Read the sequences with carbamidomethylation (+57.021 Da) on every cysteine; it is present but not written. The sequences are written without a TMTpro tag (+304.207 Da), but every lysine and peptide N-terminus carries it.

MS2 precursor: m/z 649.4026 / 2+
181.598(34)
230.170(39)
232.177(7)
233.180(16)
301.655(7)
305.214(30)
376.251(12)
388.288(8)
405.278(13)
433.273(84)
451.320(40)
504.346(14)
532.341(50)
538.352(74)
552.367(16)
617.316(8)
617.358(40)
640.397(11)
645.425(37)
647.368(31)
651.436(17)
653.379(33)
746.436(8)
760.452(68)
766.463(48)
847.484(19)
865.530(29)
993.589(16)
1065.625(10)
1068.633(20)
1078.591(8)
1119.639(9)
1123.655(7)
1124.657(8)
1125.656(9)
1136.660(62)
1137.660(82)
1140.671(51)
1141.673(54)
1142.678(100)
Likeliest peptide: AGVDVTK - almost certain, 99%
Modifications: only the fixed ones; Chemical formula: C45[13C]14H102N10[15N]4O17; Intensity explained: 35%; Protein's organism: Mus musculus; Specificity: one end was not made by the enzyme
Labelled peaks: y1 451.320, y2 552.367, y3 651.436, y4 766.463, y5 865.530, b1 376.251, b2 433.273, b3 532.341, b4 647.368, b5 746.436, b6 847.484, a2 405.278, a3 504.346, precursor-H2O++ 640.397, tag ion 305.214

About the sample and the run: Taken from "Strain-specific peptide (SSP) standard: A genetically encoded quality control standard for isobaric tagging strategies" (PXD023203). Species: Mus musculus. Protein digestion was performed with trypsin. How were the spectra acquired? On Orbitrap Eclipse, using HCD.